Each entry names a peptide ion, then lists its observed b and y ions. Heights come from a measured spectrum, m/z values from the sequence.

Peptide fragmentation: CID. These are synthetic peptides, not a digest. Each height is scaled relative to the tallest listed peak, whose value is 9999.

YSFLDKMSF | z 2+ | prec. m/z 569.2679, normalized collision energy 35
166.09 1000 y_1
251.10 3798 b_2
253.12 2900 y_2
370.69 200 y_6++
384.16 800 y_3
398.17 1800 b_3
443.21 200 b_7++
444.22 2199 y_7++
486.73 1400 b_8++
487.74 1100 y_8++
511.26 2199 b_4
512.25 2099 y_4
626.28 1200 b_5
627.28 8398 y_5
740.36 6699 y_6
754.38 900 b_6
885.42 4699 b_7
887.43 9999 y_7
972.45 6098 b_8
974.47 1600 y_8

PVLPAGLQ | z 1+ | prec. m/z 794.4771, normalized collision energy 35
310.21 200 b_3
388.22 100 y_4
407.27 100 b_4
478.30 400 b_5
485.27 9999 y_5
535.32 1000 b_6
598.36 2800 y_6
648.41 5297 b_7

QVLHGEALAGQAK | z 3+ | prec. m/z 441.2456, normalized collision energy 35
218.15 200 y_2
228.13 200 b_2
329.70 300 y_7++
332.67 100 b_6++
346.21 300 y_3
368.19 400 b_7++
403.23 6401 y_4
422.73 500 y_9++
424.73 1200 b_8++
460.25 2099 b_9++
474.27 9999 y_5
488.76 200 b_10++
491.26 300 y_10++
547.80 1500 y_11++
587.35 2600 y_6
588.31 1000 b_12++
597.34 200 y_12++
658.39 2199 y_7
735.38 400 b_7
787.43 200 y_8
844.45 500 y_9

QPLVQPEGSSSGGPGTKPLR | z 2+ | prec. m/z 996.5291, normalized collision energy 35
385.26 1578 y_3
566.33 526 b_5
713.87 2106 y_15++
768.47 1578 y_7
777.90 1053 y_16++
825.49 526 y_8
827.43 1053 y_17++
849.45 1053 b_8
882.52 1053 y_9
883.97 2632 y_18++
932.50 1578 y_19++
969.55 1578 y_10
1056.58 1053 y_11
1143.61 526 y_12
1200.63 3156 y_13
1426.73 9999 y_15
1554.79 2106 y_16

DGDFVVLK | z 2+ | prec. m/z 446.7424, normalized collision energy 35
147.11 4099 y_1
173.06 2800 b_2
260.20 7797 y_2
288.08 3899 b_3
303.20 800 y_5++
359.27 9701 y_3
360.72 1899 y_6++
389.23 1800 y_7++
435.15 2900 b_4
458.33 7499 y_4
534.22 2900 b_5
605.40 9999 y_5
633.29 3401 b_6
720.43 7001 y_6
746.37 3899 b_7
777.45 1700 y_7

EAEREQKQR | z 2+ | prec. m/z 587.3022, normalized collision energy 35
175.12 1389 y_1
303.18 1666 y_2
422.74 5556 y_6++
431.27 278 y_3
436.22 4443 b_7++
486.23 2221 b_4
487.26 1389 y_7++
500.25 1111 b_8++
522.78 9999 y_8++
559.33 3056 y_4
615.27 1666 b_5
688.37 1666 y_5
743.33 555 b_6
871.43 2221 b_7
999.49 3332 b_8